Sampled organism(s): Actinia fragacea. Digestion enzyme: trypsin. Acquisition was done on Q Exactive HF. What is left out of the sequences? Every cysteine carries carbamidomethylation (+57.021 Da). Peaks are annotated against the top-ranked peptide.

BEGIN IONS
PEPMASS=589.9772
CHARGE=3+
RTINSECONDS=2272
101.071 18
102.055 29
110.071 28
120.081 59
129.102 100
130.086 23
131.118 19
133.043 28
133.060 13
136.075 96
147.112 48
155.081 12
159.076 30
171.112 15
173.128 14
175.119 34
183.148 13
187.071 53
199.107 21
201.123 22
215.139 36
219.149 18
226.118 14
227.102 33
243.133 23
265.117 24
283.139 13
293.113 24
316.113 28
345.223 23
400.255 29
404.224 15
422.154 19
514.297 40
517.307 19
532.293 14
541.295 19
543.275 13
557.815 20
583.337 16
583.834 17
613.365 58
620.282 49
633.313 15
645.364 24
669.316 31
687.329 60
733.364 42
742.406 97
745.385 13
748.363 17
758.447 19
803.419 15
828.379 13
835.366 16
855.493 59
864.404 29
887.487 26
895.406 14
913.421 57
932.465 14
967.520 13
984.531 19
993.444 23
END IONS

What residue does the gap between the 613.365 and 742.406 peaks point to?
Measured gap 129.041 versus residue mass 129.043: a match to glutamate (E).

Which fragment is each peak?
147.112 = y1 +K, 400.255 = y4 +GPV, 514.297 = y5 +N, 613.365 = y6 +V, 742.406 = y7 +E, 855.493 = y8 +I, 984.531 = y9 +E, 541.295 = y10²⁺ +P, 543.275 = b5, 687.329 = b7 +GS, 913.421 = b9 +PE, 129.102 = y1-H2O, 130.086 = y1-NH3, 532.293 = y10-H2O²⁺, 283.139 = b3-H2O, 199.107 = b4-NH3²⁺, 669.316 = b7-H2O, 895.406 = b9-H2O, 102.055 = imm E

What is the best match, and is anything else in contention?
DGKIEGSPEIEVNGPVK
Confidence: almost certain
Also possible: none found
Probably co-isolated: YEELQITAGR, charge 2, m/z 590.30; its peaks: 175.119 = y1, 293.113 = b2, 404.224 = y4, 422.154 = b3, 517.307 = y5, 645.364 = y6, 758.447 = y7, 887.487 = y8